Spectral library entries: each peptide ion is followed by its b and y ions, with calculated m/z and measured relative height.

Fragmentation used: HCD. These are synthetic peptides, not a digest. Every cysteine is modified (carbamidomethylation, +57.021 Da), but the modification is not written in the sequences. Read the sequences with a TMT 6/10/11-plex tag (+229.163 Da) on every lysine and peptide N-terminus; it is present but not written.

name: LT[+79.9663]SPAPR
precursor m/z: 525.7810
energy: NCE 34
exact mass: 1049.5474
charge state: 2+
#Product m/z	rel_int (%)	Ion
175.119	28	y1
272.172	73	y2
343.209	4	y3
343.254	25	b1
440.262	39	y4
524.268	12	b2
527.294	100	y5
779.390	22	b5
876.443	3	b6

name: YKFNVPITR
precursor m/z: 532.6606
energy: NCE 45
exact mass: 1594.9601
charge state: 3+
#Product m/z	rel_int (%)	Ion
175.119	54	y1
243.655	1	y4²⁺
276.167	8	y2
375.749	15	b2²⁺
389.251	3	y3
393.234	11	b1
449.284	19	b3²⁺
486.303	34	y4
506.305	100	b4²⁺
555.839	22	b5²⁺
585.372	8	y5
602.374	4	y8²⁺
604.366	1	b6²⁺
699.415	8	y6
711.431	4	b8²⁺
750.491	2	b2
846.483	10	y7
897.560	1	b3
1011.603	7	b4

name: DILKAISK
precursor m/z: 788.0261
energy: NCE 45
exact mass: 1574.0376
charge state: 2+
#Product m/z	rel_int (%)	Ion
345.197	100	b1
376.276	20	y1
458.281	54	b2
463.308	32	y2
464.815	6	b4²⁺
500.334	4	b5²⁺
502.847	3	y5²⁺
556.876	1	b6²⁺
559.389	4	y6²⁺
571.365	39	b3
576.392	16	y3
615.931	5	y7²⁺
647.429	23	y4
928.623	39	b4
999.660	22	b5
1004.687	7	y5
1112.744	6	b6
1117.771	4	y6
1199.776	2	b7
1230.855	2	y7

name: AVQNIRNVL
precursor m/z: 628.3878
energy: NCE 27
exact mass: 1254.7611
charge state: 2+
#Product m/z	rel_int (%)	Ion
231.170	9	y2
301.207	36	b1
400.276	37	b2
456.285	53	b6²⁺
501.314	12	y4
513.306	36	b7²⁺
528.334	11	b3
562.841	100	b8²⁺
614.398	12	y5
642.377	32	b4
755.461	30	b5
856.500	19	y7
955.568	29	y8

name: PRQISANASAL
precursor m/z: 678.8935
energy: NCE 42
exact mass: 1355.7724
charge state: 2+
#Product m/z	rel_int (%)	Ion
132.102	18	y1
203.139	13	y2
406.253	13	b5²⁺
441.772	19	b6²⁺
483.324	5	b2
498.793	100	b7²⁺
534.312	33	b8²⁺
577.828	20	b9²⁺
611.383	2	b3
613.346	3	b10²⁺
724.467	2	b4
811.499	5	b5
882.536	10	b6
996.579	17	b7
1067.616	4	b8

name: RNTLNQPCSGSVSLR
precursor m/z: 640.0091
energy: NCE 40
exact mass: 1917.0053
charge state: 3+
#Product m/z	rel_int (%)	Ion
175.119	66	y1
193.639	5	b1²⁺
250.661	7	b2²⁺
288.203	8	y2
301.185	12	b3²⁺
357.727	6	b4²⁺
375.235	14	y3
386.271	8	b1
414.748	45	b5²⁺
474.303	9	y4
478.777	39	b6²⁺
481.740	8	y9²⁺
500.314	2	b2
527.304	6	b7²⁺
561.336	10	y5
601.362	7	b3
607.319	11	b8²⁺
618.357	30	y6
650.835	6	b9²⁺
679.346	10	b10²⁺
705.389	57	y7
709.856	2	y13²⁺
714.446	7	b4
722.862	14	b11²⁺
828.489	39	b5
865.420	56	y8
872.454	7	b14²⁺
956.547	16	b6
962.472	100	y9
1090.531	6	y10
1204.574	6	y11
1317.658	2	y12

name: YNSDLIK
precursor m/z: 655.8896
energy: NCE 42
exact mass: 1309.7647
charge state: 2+
#Product m/z	rel_int (%)	Ion
376.276	70	y1
393.234	29	b1
489.360	28	y2
507.276	19	b2
594.308	8	b3
602.444	33	y3
709.335	100	b4
717.471	7	y4
804.503	7	y5
822.419	32	b5
918.546	10	y6
935.504	12	b6

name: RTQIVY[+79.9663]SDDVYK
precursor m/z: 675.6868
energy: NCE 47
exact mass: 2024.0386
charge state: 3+
#Product m/z	rel_int (%)	Ion
193.639	8	b1²⁺
244.163	16	b2²⁺
308.192	66	b3²⁺
364.734	30	b4²⁺
376.276	100	y1
386.271	18	b1
414.269	37	b5²⁺
487.319	22	b2
535.784	7	b6²⁺
539.339	83	y2
579.299	3	b7²⁺
615.378	22	b3
636.813	9	b8²⁺
638.407	21	y3
694.326	8	b9²⁺
728.462	14	b4
753.434	9	y4
827.530	5	b5
868.461	3	y5
955.493	5	y6
1272.619	2	b8
1387.646	3	b9

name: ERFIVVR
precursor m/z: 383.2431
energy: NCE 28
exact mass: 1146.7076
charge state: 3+
#Product m/z	rel_int (%)	Ion
175.119	68	y1
187.132	6	y3²⁺
243.674	4	y4²⁺
258.161	100	b2²⁺
274.187	20	y2
317.208	2	y5²⁺
331.695	10	b3²⁺
359.213	8	b1
373.256	38	y3
388.237	10	b4²⁺
395.258	16	y6²⁺
437.771	21	b5²⁺
486.340	11	y4
487.305	18	b6²⁺
633.408	11	y5

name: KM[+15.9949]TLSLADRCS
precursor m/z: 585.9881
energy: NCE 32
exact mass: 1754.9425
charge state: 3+
#Product m/z	rel_int (%)	Ion
106.050	15	y1
266.081	35	y2
294.218	27	b1²⁺
367.735	13	b2²⁺
418.259	25	b3²⁺
422.182	100	y3
474.801	30	b4²⁺
518.317	28	b5²⁺
537.209	9	y4
574.859	33	b6²⁺
587.428	6	b1
608.246	22	y5
610.378	29	b7²⁺
667.891	58	b8²⁺
721.330	16	y6
808.362	46	y7
921.446	52	y8
1022.494	14	y9

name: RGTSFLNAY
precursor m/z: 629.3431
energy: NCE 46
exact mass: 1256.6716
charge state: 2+
#Product m/z	rel_int (%)	Ion
182.081	90	y1
253.118	16	y2
316.190	54	b4²⁺
386.271	26	b1
389.724	57	b5²⁺
443.293	5	b2
446.266	26	b6²⁺
503.288	32	b7²⁺
544.340	8	b3
631.372	64	b4
778.441	100	b5
891.525	19	b6
1005.568	21	b7

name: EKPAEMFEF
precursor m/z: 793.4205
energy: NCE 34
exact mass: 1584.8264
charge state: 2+
#Product m/z	rel_int (%)	Ion
166.086	7	y1
295.129	4	y2
359.213	13	b1
442.197	2	y3
442.784	14	b4²⁺
507.305	100	b5²⁺
572.825	95	b6²⁺
646.360	70	b7²⁺
710.881	90	b8²⁺
716.471	16	b2
870.370	3	y7
884.561	3	b4
1013.603	10	b5
1144.644	7	b6
1227.628	3	y8
1291.712	3	b7

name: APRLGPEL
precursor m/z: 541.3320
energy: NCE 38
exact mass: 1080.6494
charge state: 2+
#Product m/z	rel_int (%)	Ion
132.102	11	y1
261.145	7	y2
301.207	90	b1
334.226	11	b4²⁺
358.197	52	y3
362.737	28	b5²⁺
398.260	2	b2
411.263	15	b6²⁺
415.219	20	y4
475.785	100	b7²⁺
528.303	8	y5
554.361	8	b3
684.404	3	y6
724.467	3	b5
781.457	74	y7
950.562	2	b7

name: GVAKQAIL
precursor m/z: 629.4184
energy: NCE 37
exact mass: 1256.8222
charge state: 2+
#Product m/z	rel_int (%)	Ion
245.186	2	y2
287.192	8	b1
386.260	13	b2
407.781	13	b4²⁺
457.297	9	b3
471.810	50	b5²⁺
507.329	100	b6²⁺
563.871	52	b7²⁺
801.540	5	y5
814.555	2	b4
872.577	9	y6
942.614	5	b5
971.645	9	y7
1013.651	1	b6